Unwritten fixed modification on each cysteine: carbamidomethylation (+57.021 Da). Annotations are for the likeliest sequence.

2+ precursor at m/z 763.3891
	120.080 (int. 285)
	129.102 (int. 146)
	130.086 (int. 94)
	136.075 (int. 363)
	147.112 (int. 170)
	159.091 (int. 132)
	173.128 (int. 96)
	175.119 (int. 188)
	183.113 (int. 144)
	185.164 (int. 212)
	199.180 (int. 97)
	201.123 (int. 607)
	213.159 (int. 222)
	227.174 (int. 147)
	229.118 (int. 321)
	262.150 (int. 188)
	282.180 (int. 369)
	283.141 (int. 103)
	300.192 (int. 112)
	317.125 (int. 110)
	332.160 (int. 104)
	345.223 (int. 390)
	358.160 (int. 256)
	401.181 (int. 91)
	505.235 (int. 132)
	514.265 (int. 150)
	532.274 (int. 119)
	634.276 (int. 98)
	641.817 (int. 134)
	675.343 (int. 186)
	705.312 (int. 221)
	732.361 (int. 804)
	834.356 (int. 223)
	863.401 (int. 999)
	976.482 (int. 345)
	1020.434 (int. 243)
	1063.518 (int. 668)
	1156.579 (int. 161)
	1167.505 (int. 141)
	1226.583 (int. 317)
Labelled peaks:
y1: 175.119
y3: 345.223
y7: 675.343
y8: 732.361
y9: 863.401
y10: 976.482
y11: 1063.518
y12: 1226.583
b2: 201.123
b3: 300.192
y5-NH3: 514.265
b2-H2O: 183.113
b3-H2O: 282.180
a2: 173.128
Imm-Y: 136.075
Putative peptide: ISVYSIMGGSADGLR
Estimated probability: 99%
PTMs: none; Explained intensity: 58%; Taxon: Canis lupus; Observed mass: 1524.764 Da

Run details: The origin of the sample is Canis lupus lupus. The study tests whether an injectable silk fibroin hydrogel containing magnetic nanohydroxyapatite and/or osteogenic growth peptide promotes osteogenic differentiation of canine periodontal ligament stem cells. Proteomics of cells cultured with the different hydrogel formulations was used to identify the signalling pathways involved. The proteins underwent trypsin digestion. Instrument of acquisition: Q Exactive.